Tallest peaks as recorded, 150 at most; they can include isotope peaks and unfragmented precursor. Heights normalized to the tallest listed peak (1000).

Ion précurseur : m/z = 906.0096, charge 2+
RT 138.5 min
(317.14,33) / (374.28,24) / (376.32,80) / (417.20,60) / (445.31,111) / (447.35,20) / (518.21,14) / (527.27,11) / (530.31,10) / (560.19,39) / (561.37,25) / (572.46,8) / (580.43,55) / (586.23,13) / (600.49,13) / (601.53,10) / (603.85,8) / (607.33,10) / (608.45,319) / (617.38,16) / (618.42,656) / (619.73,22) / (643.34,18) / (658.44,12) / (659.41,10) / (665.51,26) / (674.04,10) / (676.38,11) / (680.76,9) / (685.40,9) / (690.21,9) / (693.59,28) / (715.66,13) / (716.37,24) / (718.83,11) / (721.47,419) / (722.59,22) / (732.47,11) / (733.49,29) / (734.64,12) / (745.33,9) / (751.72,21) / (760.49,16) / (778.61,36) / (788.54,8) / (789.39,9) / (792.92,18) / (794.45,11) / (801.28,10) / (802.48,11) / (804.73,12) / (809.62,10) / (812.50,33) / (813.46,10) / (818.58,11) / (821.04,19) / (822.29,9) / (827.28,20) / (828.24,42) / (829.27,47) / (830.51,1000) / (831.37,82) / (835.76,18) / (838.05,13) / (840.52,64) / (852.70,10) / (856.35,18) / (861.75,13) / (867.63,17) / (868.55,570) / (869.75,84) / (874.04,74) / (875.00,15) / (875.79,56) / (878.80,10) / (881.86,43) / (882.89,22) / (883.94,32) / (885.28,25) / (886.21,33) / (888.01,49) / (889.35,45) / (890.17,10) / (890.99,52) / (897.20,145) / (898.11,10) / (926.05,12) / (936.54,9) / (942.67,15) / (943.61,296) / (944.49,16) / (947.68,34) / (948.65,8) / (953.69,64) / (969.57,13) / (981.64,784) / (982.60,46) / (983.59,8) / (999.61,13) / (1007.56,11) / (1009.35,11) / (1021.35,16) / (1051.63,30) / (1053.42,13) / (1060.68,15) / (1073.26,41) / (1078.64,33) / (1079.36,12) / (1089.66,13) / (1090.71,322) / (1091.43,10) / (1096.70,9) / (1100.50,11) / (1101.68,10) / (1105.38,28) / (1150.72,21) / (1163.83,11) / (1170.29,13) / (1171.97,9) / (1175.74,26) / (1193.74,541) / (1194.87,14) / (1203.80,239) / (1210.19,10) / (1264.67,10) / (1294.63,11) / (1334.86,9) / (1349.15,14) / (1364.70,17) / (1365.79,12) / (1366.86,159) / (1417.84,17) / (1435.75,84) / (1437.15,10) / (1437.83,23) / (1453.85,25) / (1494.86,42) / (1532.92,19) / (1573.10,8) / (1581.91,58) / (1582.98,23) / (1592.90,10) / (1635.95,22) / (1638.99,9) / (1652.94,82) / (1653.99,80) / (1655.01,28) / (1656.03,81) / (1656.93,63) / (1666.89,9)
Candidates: {"[+229.1629]-SGAYLFLPDGNAK[+229.1629]": "99%"}
Modified residues: a TMT 6/10/11-plex tag on the N-terminus and a TMT 6/10/11-plex tag on K13 | Error: +0.9 ppm | Bonds covered: 10 of 12 | From protein: Alpha-mannosidase 2 (MAN2A1, Q16706)
Interpreted peaks: 376.32 y1 | 618.42 y4 | 733.49 y5 | 830.51 y6 | 943.61 y7 | 1090.71 y8 | 1203.80 y9 | 1366.86 y10 | 1437.83 y11 | 1494.86 y12 | 317.14 b1 | 374.28 b2 | 445.31 b3 | 608.45 b4 | 721.47 b5 | 868.55 b6 | 981.64 b7 | 1078.64 b8 | 1193.74 b9 | 1435.75 b12 | 716.37 y5-NH3 | 812.50 y6-H2O | 1175.74 b9-H2O | 580.43 a4 | 693.59 a5 | 840.52 a6 | 953.69 a7 | 897.20 precursor-H2O++ | 722.59 b5 M+1 | 734.64 y5 M+1 | 831.37 y6 M+1 | 869.75 b6 M+1 | 944.49 y7 M+1 | 982.60 b7 M+1 | 1194.87 b9 M+1

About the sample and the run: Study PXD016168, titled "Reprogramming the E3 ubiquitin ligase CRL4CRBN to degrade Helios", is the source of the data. Origin (species): Homo sapiens. Experimental condition: run type: fraction series; strain: Jurkat; material: cells; health: T-cell acute lymphoblastic leukemia cell line; time: 4 hours; tmt channels: vehicle (DMSO) x3, ALV1 1 µM, ALV2 1 µM; fraction: 16. Cleavage enzyme: trypsin. The instrument was Orbitrap Fusion Lumos, and the fragmentation method was CID. Fragment masses are of low resolution, good to about 0.5 m/z.